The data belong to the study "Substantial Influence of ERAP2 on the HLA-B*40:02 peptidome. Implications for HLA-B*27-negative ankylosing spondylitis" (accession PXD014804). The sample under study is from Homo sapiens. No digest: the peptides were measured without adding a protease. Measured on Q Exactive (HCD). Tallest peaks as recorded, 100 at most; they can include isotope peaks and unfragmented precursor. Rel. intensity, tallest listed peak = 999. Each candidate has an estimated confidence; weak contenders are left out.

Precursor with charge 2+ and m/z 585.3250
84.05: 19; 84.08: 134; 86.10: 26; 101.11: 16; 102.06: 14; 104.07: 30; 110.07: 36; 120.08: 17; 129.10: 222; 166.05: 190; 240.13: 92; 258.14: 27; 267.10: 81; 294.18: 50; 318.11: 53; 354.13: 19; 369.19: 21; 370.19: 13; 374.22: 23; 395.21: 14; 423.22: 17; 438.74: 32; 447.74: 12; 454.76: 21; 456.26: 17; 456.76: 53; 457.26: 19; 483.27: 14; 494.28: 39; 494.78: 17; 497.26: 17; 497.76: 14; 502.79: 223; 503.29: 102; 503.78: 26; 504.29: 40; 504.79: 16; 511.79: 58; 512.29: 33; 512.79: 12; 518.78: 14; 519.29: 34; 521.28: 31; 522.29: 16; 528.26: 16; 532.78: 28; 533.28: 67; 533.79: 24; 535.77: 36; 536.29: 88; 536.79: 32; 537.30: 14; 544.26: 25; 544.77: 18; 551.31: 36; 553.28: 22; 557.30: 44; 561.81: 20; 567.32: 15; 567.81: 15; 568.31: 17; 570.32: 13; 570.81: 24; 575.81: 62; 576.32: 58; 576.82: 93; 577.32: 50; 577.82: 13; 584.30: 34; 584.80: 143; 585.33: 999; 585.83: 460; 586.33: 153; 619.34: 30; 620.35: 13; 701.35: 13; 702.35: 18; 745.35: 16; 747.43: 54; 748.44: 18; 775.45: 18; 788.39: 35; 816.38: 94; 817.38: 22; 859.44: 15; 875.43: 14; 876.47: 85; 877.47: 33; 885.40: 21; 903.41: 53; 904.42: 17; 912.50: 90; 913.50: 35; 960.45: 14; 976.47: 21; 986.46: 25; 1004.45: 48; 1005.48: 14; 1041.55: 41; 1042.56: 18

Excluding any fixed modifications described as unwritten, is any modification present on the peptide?
No.

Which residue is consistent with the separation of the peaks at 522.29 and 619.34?
Gap 97.05: proline (P), residue mass 97.05.

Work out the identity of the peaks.
p^2+ = 585.33, p^2+ 13C = 585.83, b(8)^2+ = 502.79, p^2+ 13C2 = 586.33, immonium K-NH3 = 84.08, b(8)^2+ 13C = 503.29, p-NH3^2+ = 576.82, b(2)-H2O = 240.13, y(7) = 912.50, b(7) = 876.47, p-H2O^2+ = 576.32, b(6) = 747.43, y(7)^2+ = 456.76, p-NH3^2+ 13C = 577.32, y(2) = 294.18, y(8) = 1041.55, b(8)-NH3^2+ = 494.28, b(4) = 551.31, immonium H = 110.07, y(7) 13C = 913.50, b(7) 13C = 877.47, b(7)^2+ = 438.74, y(8)^2+ = 521.28, y(5) = 619.34, b(2) = 258.14, b(6)^2+ = 374.22, immonium E-H2O = 84.05, y(7)^2+ 13C = 457.26, y(8) 13C = 1042.56, y(6) = 775.45, y(3) = 423.22, immonium F = 120.08, b(8)-NH3^2+ 13C = 494.78, a(1) = 101.11, y(4) = 522.29, b(7)-NH3 = 859.44, immonium E = 102.06, b(3) = 395.21, p-NH3^2+ 13C2 = 577.82, y(5) 13C = 620.35

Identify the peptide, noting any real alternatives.
KEHRPVEKF (high)

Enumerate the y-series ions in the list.
y2, y3, y4, y5, y6, y7 and y8.

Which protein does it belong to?
Mitotic spindle assembly checkpoint protein MAD2B (MAD2L2, Q9UI95), residues 90 to 98.

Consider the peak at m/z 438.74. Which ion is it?
m/z 438.74 is identified as b(7)^2+, representing the first 7 residues (KEHRPVE), charge 2+.

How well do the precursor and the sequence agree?
The theoretical value, m/z 585.3249, yields a relative error of +0.1 ppm.